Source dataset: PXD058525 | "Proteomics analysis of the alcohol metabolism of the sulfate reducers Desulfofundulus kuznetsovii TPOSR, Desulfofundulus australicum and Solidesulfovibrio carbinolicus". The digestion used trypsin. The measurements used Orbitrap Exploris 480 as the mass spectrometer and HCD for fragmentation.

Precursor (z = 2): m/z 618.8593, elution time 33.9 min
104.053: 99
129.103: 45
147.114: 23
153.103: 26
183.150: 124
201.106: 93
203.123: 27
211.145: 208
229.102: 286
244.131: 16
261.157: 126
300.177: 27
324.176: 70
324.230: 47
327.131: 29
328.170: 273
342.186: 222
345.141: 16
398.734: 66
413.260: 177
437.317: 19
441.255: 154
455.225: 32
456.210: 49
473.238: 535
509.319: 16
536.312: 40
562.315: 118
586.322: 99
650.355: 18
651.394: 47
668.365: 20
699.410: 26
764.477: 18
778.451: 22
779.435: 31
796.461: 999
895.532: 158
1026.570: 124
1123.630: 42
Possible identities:
  LPMVPLLPDNK (prob. 99%)
Molecular formula: C57H97N13O15S
Theoretical neutral mass: 1235.6948 Da
Matched intensity: 97%
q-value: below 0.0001
Peak labels:
mz,ion
147.11,y1
261.16,y2
473.24,y4
586.32,y5
699.41,y6
796.46,y7
398.73,y7++
895.53,y8
1026.57,y9
1123.63,y10
562.32,y10++
211.15,b2
342.19,b3
441.26,b4
651.39,b6
764.48,b7
129.10,y1-H2O
244.13,y2-NH3
455.23,y4-H2O
456.21,y4-NH3
778.45,y7-H2O
779.44,y7-NH3
324.18,b3-H2O
183.15,a2
413.26,a4
201.11,PM-CO internal
229.10,PM internal
324.23,PLL internal
327.13,PDN internal
328.17,PMV internal
536.31,PLLPD internal
650.36,PLLPDN internal
104.05,immonium M